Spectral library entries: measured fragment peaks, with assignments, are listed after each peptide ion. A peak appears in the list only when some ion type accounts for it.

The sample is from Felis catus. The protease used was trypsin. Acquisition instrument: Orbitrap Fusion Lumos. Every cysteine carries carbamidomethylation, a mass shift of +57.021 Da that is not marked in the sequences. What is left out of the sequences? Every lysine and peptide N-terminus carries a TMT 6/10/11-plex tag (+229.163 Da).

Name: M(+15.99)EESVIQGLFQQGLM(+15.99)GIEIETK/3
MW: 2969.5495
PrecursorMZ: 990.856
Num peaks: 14
120.080 100 immonium F
230.169 70 whole tag
376.275 54 y1
477.323 41 y2
606.365 41 y3
719.450 23 y4
821.389 63 b5
848.493 79 y5
934.473 73 b6
1018.589 85 y7
1055.550 39 b8-64
1062.534 28 b7
1119.556 48 b8
1232.638 28 b9
Confidence: high

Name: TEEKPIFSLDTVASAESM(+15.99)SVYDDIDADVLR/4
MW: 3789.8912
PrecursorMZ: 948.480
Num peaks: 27
120.080 18 immonium F
136.075 20 immonium Y
175.118 10 y1
230.170 48 whole tag
235.075 10 internal SM(+15.99)
387.271 23 y3
573.329 17 y5
578.851 16 b6^2
652.385 12 b7^2
686.898 17 b8-18^2
688.362 18 y6
695.903 19 b8^2
801.445 13 y7
809.958 78 b10^2
851.477 44 b11-18^2
860.482 100 b11^2
901.011 14 b12-18^2
910.016 39 b12^2
916.473 25 y8
945.534 56 b13^2
980.043 31 b14-18^2
989.047 19 b14^2
1015.558 17 b15-18^2
1031.502 25 y9
1089.091 17 b16^2
1194.562 63 y10
1380.661 17 y12
Confidence: high

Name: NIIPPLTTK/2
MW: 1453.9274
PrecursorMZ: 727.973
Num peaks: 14
230.169 58 whole tag
316.218 5 a1
344.212 19 b1
376.275 38 y1
429.301 14 a2
443.283 9 y6^2
457.296 45 b2
477.323 5 y2
542.386 7 a3
570.380 43 b3
578.369 8 y3
788.506 13 y5
885.558 100 y6
998.641 8 y7
Confidence: high

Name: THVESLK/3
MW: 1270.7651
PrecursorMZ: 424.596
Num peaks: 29
102.055 3 immonium E
110.071 8 immonium H
173.128 3 internal SL-28
201.123 4 internal SL
229.118 3 internal VE
230.170 18 whole tag
234.641 18 b2^2
284.176 5 b3^2
303.222 4 a1
331.217 25 b1
348.697 7 b4^2
359.248 1 y1-17
376.275 44 y1
383.208 4 b5-18^2
392.213 3 b5^2
440.281 20 a2
450.265 10 b2-18
468.275 100 b2
489.358 18 y2
539.349 3 a3
558.380 2 y3-18
567.343 7 b3
576.390 40 y3
687.421 12 y4-18
696.385 3 b4
705.432 25 y4
765.406 1 b5-18
783.417 2 b5
804.500 2 y5
Confidence: high

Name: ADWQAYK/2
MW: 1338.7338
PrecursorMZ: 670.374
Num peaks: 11
136.075 7 immonium Y
230.169 100 whole tag
301.205 9 b1
376.273 56 y1
416.232 48 b2
539.336 20 y2
602.312 10 b3
610.373 19 y3
730.366 23 b4
801.405 10 b5
924.508 29 y5
Confidence: high

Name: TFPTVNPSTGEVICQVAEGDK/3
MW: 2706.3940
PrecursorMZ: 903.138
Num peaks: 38
133.043 5 immonium C(cam)
187.071 4 internal GE
230.170 32 whole tag
268.128 6 internal PST-18
274.121 5 internal IC
286.139 5 internal PST
288.118 7 internal TGE
289.096 19 internal CQ
331.217 8 b1
376.275 50 y1
388.164 8 internal CQV
402.181 4 internal ICQ
472.203 17 internal PSTGE
478.286 26 b2
491.302 11 y2
548.323 49 y3
571.271 12 internal PSTGEV
648.389 4 a4
658.373 4 b4-18
659.352 8 y4-18
676.385 23 b4
677.367 38 y4
747.460 10 a5
748.403 65 y5
757.444 5 b5-18
775.453 48 b5
847.471 24 y6
861.501 4 a6
889.496 100 b6
958.504 4 y7-17
975.528 9 y7
1073.578 13 b8
1135.560 20 y8
1174.627 5 b9
1248.645 12 y9
1360.693 18 b11
1459.756 11 b12
1572.841 6 b13
Confidence: high